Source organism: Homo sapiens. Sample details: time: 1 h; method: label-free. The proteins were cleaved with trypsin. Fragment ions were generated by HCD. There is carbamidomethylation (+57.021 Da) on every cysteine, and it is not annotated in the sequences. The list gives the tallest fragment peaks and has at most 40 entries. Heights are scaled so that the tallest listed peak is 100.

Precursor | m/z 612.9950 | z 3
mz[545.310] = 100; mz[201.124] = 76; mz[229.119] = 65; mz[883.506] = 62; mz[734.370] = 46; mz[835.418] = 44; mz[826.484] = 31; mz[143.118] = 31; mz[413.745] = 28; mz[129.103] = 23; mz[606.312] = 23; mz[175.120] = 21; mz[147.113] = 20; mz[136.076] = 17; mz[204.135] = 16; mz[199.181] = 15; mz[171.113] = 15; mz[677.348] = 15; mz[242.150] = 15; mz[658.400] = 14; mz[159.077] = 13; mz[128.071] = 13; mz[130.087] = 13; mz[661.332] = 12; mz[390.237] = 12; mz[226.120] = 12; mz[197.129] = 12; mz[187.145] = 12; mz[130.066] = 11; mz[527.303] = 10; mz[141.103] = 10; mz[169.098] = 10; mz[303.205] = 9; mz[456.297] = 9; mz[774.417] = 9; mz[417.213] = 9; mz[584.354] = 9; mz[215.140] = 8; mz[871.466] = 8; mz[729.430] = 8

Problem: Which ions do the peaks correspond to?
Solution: {"147.113": "y1", "204.135": "y2", "303.205": "y3", "390.237": "y4", "606.312": "y6", "677.348": "y7", "734.370": "y8", "835.418": "y9", "171.113": "b2", "129.103": "y1-H2O", "130.087": "y1-NH3", "871.466": "b8-H2O", "143.118": "a2"}

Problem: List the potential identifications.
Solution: GLIQQFTTITGASESVGK, confident
Probable co-eluting peptide: DLIGPALPPGFK, 2+, precursor 612.85. Ions: b2 229.119, y5 545.310, y7 729.430, y8 826.484, y9 883.506